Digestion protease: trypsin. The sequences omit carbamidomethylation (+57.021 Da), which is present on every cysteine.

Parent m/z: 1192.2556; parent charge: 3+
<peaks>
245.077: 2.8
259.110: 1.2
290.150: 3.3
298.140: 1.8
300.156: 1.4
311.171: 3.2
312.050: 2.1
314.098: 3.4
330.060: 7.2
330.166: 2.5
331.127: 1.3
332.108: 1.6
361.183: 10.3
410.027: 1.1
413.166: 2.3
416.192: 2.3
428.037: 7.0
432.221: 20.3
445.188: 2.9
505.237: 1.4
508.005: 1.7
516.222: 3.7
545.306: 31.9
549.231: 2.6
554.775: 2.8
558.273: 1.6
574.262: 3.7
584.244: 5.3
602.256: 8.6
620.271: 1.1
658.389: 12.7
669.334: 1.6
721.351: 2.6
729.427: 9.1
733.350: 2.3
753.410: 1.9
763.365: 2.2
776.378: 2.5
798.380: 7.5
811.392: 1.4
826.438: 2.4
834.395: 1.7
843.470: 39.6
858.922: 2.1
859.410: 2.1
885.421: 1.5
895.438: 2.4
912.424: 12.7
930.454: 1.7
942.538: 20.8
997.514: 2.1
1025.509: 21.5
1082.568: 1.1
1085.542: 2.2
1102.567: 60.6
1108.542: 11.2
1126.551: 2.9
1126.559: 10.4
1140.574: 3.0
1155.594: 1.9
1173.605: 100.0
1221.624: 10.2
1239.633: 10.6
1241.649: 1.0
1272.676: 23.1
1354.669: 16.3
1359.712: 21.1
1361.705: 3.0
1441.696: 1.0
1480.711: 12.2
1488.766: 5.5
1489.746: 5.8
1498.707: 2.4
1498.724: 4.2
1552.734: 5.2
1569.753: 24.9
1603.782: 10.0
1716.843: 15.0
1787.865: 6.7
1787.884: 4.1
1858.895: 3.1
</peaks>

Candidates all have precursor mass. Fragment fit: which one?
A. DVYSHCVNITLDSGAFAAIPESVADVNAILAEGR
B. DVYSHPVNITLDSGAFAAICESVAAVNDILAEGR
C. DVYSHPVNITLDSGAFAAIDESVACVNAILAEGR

The answer is C, DVYSHPVNITLDSGAFAAIDESVACVNAILAEGR. Compare the matched b and y ions: 8 for A, 21 for B and 30 for C.

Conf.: very high
Peak assignments:
  361.18 y3
  432.22 y4
  545.31 y5
  658.39 y6
  729.43 y7
  843.47 y8
  942.54 y9
  1102.57 y10
  1173.61 y11
  1272.68 y12
  1359.71 y13
  1488.77 y14
  1603.78 y15
  1787.88 y17
  602.26 b5
  798.38 b7
  912.42 b8
  1025.51 b9
  1126.55 b10
  1239.63 b11
  1354.67 b12
  1441.70 b13
  721.35 b13++
  1498.72 b14
  1569.75 b15
  1716.84 b16
  858.92 b16++
  1787.87 b17
  1858.90 b18
  1108.54 b21++
  826.44 y8-NH3
  1085.54 y10-NH3
  1155.59 y11-H2O
  584.24 b5-H2O
  554.78 b10-H2O++
  1221.62 b11-H2O
  1480.71 b14-H2O
  1552.73 b15-NH3
  776.38 b15-H2O++
  885.42 b17-H2O++
  574.26 a5
  997.51 a9
  245.08 internal-DE
  290.15 internal-AFA
  300.16 internal-AID
  311.17 internal-PVN
  314.10 internal-DES-H2O
  330.17 internal-TLD
  331.13 internal-DSGA
  332.11 internal-DES
  445.19 internal-ACVN